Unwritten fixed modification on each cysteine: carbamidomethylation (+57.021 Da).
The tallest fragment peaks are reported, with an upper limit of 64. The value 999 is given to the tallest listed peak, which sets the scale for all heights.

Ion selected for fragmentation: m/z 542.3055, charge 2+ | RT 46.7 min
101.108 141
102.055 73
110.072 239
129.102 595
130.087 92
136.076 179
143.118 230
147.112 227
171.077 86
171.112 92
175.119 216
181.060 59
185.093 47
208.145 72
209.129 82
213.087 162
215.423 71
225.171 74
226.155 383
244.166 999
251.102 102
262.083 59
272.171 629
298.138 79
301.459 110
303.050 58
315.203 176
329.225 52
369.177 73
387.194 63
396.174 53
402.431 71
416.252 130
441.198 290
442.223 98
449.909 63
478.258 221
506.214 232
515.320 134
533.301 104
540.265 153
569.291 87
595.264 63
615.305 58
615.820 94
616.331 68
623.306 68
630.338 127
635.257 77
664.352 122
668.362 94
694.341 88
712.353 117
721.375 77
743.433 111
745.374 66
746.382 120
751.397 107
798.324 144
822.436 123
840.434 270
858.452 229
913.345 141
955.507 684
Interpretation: KPDIDVTAPK, 0.99
Chemical formula: C48H82N12O16 | Calculated mass: 1082.5972 Da | Precursor mass error: -0.7 ppm | Matched intensity: 57% | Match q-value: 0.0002
Annotated peaks: 101.11 a1, 129.10 y1-H2O, 130.09 y1-NH3, 147.11 y1, 185.09 PD-CO internal, 208.15 b2-H2O, 209.13 b2-NH3, 213.09 PD internal, 226.16 b2, 244.17 y2, 315.20 y3, 416.25 y4, 441.20 PDID internal, 478.26 y9++, 515.32 y5, 533.30 prec-H2O++, 540.27 PDIDV internal, 569.29 b5, 630.34 y6, 668.36 b6, 743.43 y7, 751.40 b7-H2O, 822.44 b8-H2O, 840.43 b8, 858.45 y8, 955.51 y9
Apparently also in the isolation window: GLDYEGGGCR (2+), giving 171.11 b2, 175.12 y1, 506.21 y5, 635.26 y6, 798.32 y7, 913.35 y8

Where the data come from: The biological material was derived from Sus scrofa domesticus. The peptides result from digestion with trypsin. Acquisition details: instrument Q Exactive HF, fragmentation HCD.